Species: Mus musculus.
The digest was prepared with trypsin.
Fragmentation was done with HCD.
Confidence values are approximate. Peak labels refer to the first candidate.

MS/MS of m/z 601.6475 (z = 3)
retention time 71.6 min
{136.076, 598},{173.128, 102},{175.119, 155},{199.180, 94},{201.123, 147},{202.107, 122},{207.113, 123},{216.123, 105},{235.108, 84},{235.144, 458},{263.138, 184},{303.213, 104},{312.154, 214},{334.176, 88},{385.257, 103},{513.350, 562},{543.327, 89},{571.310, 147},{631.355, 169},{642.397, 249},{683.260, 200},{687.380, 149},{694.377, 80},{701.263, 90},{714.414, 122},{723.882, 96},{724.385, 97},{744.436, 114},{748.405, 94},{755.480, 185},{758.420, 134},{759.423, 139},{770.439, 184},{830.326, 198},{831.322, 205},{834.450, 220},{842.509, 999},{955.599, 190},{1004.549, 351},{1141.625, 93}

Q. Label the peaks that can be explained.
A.
- 303.213: y2
- 513.350: y4
- 642.397: y5
- 755.480: y6
- 842.509: y7
- 955.599: y8
- 723.882: y12^2
- 701.263: b6
- 543.327: y9-NH3^2
- 683.260: b6-H2O
- 830.326: b7-H2O
- 831.322: b7-NH3
- 173.128: int IS-CO
- 201.123: int IS
- 724.385: y12^2 M+1

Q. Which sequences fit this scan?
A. QDLDDNFISLEPLRK
Reliability: confident, 99%
Likely co-fragmented peptide: VYAILTHGIFSGPAISR [z=3] - y1 175.119, b2 263.138, b3 334.176, y7 687.380, y8 834.450, y10 1004.549